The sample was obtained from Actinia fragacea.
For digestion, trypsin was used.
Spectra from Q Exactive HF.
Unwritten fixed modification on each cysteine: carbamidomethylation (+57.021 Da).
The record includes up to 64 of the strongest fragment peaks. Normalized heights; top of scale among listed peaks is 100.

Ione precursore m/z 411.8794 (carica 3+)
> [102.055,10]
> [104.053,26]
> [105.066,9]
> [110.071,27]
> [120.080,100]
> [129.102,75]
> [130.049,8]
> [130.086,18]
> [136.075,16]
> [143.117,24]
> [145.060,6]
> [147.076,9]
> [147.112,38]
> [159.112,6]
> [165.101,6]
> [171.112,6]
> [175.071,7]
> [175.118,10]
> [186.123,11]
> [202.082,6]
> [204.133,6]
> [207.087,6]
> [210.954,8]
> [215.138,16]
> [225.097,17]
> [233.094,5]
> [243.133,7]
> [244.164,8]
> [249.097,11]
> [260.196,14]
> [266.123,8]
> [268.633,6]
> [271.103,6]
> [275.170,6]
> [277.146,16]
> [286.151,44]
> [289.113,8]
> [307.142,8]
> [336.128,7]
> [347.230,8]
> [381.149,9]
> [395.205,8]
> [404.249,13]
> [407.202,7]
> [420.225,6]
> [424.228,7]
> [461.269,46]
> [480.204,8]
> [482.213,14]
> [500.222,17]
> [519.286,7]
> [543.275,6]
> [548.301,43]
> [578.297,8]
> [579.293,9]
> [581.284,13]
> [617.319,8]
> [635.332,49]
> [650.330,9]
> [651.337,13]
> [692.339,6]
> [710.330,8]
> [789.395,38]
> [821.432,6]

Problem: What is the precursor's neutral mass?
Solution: 1232.616 Da, which is the difference m/z − 1.00728 multiplied by 3.

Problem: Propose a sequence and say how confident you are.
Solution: FQHSVSSGGSLK
Conf.: almost certain, 99%
Lower-ranked matches: none found

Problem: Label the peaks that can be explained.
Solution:
120.080 → immonium F
129.102 → y1-H2O
635.332 → y7
461.269 → y5
548.301 → y6
147.112 → y1
110.071 → immonium H
130.086 → y1-NH3
500.222 → b4
225.097 → internal HS
482.213 → b4-H2O
260.196 → y2
404.249 → y4
581.284 → b5-H2O
147.076 → internal SS-CO
289.113 → internal SSGG
347.230 → y3
266.123 → internal QH
617.319 → y7-H2O
175.071 → internal SS
207.087 → internal HS-H2O
145.060 → internal SG
821.432 → y9
202.082 → internal SGG

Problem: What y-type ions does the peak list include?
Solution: y1, y2, y3, y4, y5, y6, y7 and y9.

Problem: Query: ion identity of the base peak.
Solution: For m/z 120.080, the assignment is immonium F: the immonium ion of phenylalanine.

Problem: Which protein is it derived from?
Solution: Uncharacterized protein LOC116293198 (LOC116293198, A0A6P8HV39, Actinia tenebrosa), residues 139 to 150.